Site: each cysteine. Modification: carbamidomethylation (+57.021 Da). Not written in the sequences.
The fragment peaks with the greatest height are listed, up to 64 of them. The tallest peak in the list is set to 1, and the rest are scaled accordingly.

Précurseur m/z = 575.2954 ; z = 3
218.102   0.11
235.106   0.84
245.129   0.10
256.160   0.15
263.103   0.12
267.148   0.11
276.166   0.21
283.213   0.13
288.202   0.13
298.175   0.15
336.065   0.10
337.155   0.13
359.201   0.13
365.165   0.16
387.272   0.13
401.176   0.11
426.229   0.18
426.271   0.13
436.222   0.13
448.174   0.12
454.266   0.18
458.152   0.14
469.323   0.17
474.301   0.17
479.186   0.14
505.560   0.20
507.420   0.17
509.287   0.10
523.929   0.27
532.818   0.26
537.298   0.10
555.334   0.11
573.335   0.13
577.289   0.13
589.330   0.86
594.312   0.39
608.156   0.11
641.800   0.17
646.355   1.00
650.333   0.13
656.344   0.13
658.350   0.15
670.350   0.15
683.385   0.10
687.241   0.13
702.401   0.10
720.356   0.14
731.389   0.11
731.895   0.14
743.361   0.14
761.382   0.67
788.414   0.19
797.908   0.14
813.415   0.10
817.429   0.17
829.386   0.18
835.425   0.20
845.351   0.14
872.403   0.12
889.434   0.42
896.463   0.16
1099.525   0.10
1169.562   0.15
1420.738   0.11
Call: DFFKPTVQDGN[+0.9840]SVLR, 99%
PTMs: deamidation on N11
Formula: C77H118N20O25
Monoisotopic mass: 1722.8577 Da
Bond coverage: 8 of 14
Protein: 2-oxoglutarate-dependent ethylene/succinate-forming enzyme (CCNA_00200, A0A0H3C4P2)
Location: 157-171
Organism: Caulobacter vibrioides
Residues whose order the peaks leave open: D1-F2, F3-V7, L14-R15
Matched peaks: a2 (235.11) | b2 (263.10) | y2 (288.20) | internal PTV (298.18) | y3 (387.27) | internal KPTV (426.27) | y8-H2O^2 (436.22) | y4 (474.30) | y5 (589.33) | y6 (646.36) | y13^2 (731.39) | y13^2+i (731.90) | y7-H2O (743.36) | y7 (761.38) | b7-H2O (817.43) | b7 (835.43) | y8-NH3 (872.40) | y8 (889.43) | y11-NH3 (1169.56)

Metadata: The sample analysed here came from Caulobacter vibrioides NA1000. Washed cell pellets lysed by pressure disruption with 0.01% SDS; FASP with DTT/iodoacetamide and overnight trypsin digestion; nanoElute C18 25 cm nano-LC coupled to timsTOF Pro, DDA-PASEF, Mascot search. Conditions of this sample: strain: NA1000; material: whole cells. The enzyme used for digestion was trypsin. Instrument | timsTOF Pro.